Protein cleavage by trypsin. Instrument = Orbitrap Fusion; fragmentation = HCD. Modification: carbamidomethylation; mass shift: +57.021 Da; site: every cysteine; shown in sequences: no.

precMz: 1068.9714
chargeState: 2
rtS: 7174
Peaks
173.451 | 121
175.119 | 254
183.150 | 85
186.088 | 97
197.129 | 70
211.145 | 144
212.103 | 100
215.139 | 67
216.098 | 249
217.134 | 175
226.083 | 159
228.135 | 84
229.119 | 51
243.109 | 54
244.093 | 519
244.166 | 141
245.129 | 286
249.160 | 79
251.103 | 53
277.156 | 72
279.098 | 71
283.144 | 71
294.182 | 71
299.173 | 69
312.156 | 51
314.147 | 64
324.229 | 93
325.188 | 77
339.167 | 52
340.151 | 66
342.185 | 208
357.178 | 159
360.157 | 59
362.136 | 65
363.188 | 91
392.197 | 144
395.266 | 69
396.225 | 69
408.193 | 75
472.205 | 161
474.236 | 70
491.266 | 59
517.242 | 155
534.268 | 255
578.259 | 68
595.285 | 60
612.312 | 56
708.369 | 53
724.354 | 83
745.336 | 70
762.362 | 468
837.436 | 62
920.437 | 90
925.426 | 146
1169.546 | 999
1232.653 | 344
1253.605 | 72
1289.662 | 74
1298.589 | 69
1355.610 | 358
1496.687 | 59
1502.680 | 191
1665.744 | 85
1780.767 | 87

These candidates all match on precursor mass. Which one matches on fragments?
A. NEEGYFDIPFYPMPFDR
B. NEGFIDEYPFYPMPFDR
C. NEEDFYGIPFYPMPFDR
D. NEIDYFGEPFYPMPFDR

(D)
The b and y ions that match come to 6 for A, 6 for B, 6 for C and 13 for D.

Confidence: 99%
What each peak is: 175.12 = y(1); 216.10 = a(2); 217.13 = int PF-CO; 226.08 = b(2)-H2O; 229.12 = int ID; 244.09 = b(2); 245.13 = int PF; 251.10 = int DY-CO; 279.10 = int DY; 339.17 = b(3)-H2O; 340.15 = b(3)-NH3; 357.18 = b(3); 360.16 = int PFD; 408.19 = int PFY; 472.21 = b(4); 517.24 = y(4)-NH3; 534.27 = y(4); 745.34 = y(6)-NH3; 762.36 = y(6); 925.43 = y(7); 1169.55 = y(9); 1298.59 = y(10); 1355.61 = y(11); 1502.68 = y(12); 1665.74 = y(13); 1780.77 = y(14)